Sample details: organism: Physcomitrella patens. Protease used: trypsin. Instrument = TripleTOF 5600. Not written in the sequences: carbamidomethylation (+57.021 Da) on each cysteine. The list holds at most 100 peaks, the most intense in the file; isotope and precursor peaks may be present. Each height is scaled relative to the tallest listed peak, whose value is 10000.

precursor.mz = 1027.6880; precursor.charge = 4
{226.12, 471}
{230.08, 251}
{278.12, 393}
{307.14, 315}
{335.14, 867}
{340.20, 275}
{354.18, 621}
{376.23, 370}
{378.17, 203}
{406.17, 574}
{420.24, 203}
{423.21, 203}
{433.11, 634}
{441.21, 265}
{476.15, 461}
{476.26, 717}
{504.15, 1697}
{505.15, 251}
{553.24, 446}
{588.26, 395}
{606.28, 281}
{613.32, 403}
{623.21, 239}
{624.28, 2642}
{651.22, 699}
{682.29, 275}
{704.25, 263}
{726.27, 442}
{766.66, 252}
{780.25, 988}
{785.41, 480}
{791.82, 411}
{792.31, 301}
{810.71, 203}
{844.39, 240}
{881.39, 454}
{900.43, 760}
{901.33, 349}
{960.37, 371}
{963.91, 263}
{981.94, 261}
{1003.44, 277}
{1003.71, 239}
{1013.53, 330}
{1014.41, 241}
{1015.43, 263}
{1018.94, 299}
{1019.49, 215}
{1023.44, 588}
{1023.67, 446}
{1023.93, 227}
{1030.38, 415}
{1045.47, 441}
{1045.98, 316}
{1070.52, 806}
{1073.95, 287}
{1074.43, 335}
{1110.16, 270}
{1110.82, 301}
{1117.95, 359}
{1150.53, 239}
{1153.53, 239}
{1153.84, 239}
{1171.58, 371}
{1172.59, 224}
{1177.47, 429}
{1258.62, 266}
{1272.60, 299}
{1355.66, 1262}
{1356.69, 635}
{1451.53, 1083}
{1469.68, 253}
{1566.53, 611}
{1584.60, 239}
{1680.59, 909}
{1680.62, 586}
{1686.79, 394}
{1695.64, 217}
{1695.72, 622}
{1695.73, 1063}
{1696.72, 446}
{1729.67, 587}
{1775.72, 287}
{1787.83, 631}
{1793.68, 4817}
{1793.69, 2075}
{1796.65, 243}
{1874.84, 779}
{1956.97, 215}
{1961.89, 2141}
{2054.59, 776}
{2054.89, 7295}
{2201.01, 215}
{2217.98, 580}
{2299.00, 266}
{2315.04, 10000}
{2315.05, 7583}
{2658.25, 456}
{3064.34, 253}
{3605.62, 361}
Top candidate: (pyro)-QPS(ph)GAFESSHM(ox)GGVDGGLPQQSSTGCNPSTGIDTAHGPFR [99%]
Modified residues: cyclisation to pyroglutamate on the N-terminus, phosphorylation on S3 and oxidation on M11
Theoretical neutral mass: 4106.7160 Da
Precursor mass error: +1.7 ppm
Share of listed intensity explained: 49%
Bonds covered: 23 of 39
Residues the ladder does not order: Q1-G4, S8-V14, G25-N27, T34-A35, G37-R40
Peak labels: y22 = 2315.05 | b18 = 1793.68 | y19 = 1961.89 | b5 = 504.15 | y13 = 1355.66 | b14 = 1451.53 | b7 = 780.25 | b17 = 1680.59 | b4-H3PO4 = 335.14 | y10 = 1070.52 | y18 = 1874.84 | y8 = 900.43 | y4 = 476.26 | b6 = 651.22 | b4 = 433.11 | y17 = 1787.83 | b18-H3PO4 = 1695.72 | int(PQQ) = 354.18 | b15 = 1566.53 | parent-NH3(4+) = 1023.44 | y21 = 2217.98 | b5-H3PO4 = 406.17 | y7 = 785.41 | int(PQ) = 226.12 | a5 = 476.15 | b18-H3PO4 isotope = 1696.72 | b6-H3PO4 = 553.24 | b14(2+) = 726.27 | y20(2+) = 1045.47 | b17-H3PO4(2+) = 791.82 | y5 = 613.32 | y16 = 1686.79 | b3-H3PO4 = 278.12 | y11 = 1171.58 | y9 = 1013.53 | y20(2+) isotope = 1045.98 | b21(2+) = 1073.95 | b7-H3PO4 = 682.29 | y33(3+) = 1110.16 | y12 = 1258.62 | int(PQQS) = 441.21 | int(DGG) = 230.08 | y11 isotope = 1172.59